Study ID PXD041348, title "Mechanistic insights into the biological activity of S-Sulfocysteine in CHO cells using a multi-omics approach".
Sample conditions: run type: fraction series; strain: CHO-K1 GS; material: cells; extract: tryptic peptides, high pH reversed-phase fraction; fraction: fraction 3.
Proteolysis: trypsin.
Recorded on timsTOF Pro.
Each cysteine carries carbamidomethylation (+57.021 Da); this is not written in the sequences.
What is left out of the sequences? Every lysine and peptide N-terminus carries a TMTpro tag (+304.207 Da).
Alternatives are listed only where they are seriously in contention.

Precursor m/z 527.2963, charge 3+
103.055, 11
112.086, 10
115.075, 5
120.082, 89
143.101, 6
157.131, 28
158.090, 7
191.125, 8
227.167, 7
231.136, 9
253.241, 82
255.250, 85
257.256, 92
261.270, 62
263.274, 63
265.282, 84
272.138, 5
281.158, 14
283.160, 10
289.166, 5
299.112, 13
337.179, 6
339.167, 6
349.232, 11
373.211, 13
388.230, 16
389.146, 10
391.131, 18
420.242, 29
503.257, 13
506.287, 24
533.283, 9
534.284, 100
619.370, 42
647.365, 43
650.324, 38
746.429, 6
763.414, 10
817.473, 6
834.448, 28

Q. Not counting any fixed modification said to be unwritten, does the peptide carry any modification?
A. None.

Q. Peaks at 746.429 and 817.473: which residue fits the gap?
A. The distance between the peaks is 71.044, which fits the residue mass of alanine (A), 71.037.

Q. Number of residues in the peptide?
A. Number of residues: 11.

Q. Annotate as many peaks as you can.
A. immonium R-17 = 112.086, immonium F = 120.082, y1-17 = 158.090, y2-17 = 272.138, y2 = 289.166, y3 = 388.230, b1 = 420.242, y4 = 503.257, a2 = 506.287, b2 = 534.284, a3 = 619.370, b3 = 647.365, y5 = 650.324, b4 = 746.429, y6 = 763.414, b5 = 817.473, y7 = 834.448

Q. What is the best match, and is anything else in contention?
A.
1. DNLVAIFDVNR	0.99

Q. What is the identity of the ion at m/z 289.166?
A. m/z 289.166 represents y2, namely the last 2 residues (NR), charge 1+.

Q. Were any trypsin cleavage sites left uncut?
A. No.